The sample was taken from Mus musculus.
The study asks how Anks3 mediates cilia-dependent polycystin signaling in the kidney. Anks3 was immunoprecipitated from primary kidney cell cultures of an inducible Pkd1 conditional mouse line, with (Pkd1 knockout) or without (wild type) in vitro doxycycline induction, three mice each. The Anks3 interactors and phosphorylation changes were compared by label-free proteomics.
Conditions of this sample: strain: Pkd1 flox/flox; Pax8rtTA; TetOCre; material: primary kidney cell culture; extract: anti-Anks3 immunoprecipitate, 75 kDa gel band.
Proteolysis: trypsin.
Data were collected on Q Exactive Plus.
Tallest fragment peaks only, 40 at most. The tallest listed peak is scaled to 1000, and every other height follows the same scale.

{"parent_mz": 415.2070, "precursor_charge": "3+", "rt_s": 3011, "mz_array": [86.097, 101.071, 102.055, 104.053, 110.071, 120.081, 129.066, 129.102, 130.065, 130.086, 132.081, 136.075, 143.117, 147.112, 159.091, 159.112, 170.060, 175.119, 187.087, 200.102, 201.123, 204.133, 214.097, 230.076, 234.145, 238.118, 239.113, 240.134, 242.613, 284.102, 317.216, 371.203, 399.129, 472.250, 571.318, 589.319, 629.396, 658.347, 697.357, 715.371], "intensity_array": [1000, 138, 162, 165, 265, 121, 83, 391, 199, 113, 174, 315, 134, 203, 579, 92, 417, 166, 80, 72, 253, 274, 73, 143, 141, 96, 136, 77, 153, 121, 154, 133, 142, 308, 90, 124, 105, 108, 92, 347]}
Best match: WNDIGSVTHSK - very high
Modifications: none | Molecular formula: C54H82N16O18 | Explained intensity: 58% | Protein match: Tyrosine-protein phosphatase non-receptor type 14 (Ptpn14, Q62130) | Protein positions: 254-264
Fragment ions: y1 = 147.112, y2 = 234.145, y3 = 371.203, y4 = 472.250, y5 = 571.318, y6 = 658.347, y7 = 715.371, y1-H2O = 129.102, y1-NH3 = 130.086, y7-H2O = 697.357, b2-NH3 = 284.102, b3-NH3 = 399.129, VT internal = 201.123, ND internal = 230.076, TH internal = 239.113, Imm-L/I = 86.097, Imm-H = 110.071, Imm-W = 159.091